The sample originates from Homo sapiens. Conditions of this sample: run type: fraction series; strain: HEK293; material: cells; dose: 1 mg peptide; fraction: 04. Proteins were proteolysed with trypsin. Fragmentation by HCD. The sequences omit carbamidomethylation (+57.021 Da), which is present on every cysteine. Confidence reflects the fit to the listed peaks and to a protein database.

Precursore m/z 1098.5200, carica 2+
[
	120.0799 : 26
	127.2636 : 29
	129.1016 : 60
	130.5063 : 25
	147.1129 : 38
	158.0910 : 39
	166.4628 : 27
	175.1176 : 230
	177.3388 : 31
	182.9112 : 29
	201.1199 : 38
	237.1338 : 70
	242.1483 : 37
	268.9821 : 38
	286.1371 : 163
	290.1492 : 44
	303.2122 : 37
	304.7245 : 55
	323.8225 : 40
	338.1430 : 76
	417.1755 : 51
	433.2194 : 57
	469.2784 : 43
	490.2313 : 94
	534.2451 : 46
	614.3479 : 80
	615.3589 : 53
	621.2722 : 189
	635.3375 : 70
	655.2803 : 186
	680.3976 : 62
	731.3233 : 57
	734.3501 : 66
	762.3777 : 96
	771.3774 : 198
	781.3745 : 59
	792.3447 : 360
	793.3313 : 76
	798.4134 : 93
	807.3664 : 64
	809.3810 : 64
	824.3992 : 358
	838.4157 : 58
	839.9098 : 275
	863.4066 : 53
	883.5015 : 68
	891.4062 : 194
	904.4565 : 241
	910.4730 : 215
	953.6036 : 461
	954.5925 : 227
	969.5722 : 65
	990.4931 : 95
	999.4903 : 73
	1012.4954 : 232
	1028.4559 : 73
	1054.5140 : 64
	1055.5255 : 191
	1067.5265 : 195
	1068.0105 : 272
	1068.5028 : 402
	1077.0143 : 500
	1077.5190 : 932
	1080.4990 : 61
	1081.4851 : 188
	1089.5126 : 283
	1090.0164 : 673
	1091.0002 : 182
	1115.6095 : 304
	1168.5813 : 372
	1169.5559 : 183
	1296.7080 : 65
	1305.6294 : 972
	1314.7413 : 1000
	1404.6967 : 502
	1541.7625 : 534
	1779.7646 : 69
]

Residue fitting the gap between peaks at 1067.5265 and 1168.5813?
Gap: 101.0548 | Match: threonine (T) | Residue mass: 101.0477

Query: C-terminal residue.
Arginine (R).

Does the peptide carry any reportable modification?
Yes, as follows: carbamylation on the N-terminus.

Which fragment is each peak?
158.0910 [y(1)-NH3+]; 175.1176 [y(1)+]; 237.1338 [int. HV]; 286.1371 [b(2)+]; 417.1755 [b(3)+]; 433.2194 [y(4)+]; 490.2313 [y(5)+]; 621.2722 [y(6)+]; 655.2803 [b(5)+]; 734.3501 [y(7)+]; 762.3777 [y(14)-H2O++]; 771.3774 [y(14)++]; 792.3447 [b(6)+]; 839.9098 [y(15)++]; 863.4066 [a(7)+]; 891.4062 [b(7)+]; 904.4565 [y(9)+]; 1012.4954 [y(18)++]; 1028.4559 [b(8)+]; 1067.5265 [y(10)+]; 1089.5126 [parent-H2O++]; 1090.0164 [parent-NH3++]; 1168.5813 [y(11)+]; 1305.6294 [y(12)+]; 1404.6967 [y(13)+]; 1541.7625 [y(14)+]

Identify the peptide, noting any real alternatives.
(carb)-ELMTHHVHTYGLIMGGSNR (prob. 99%)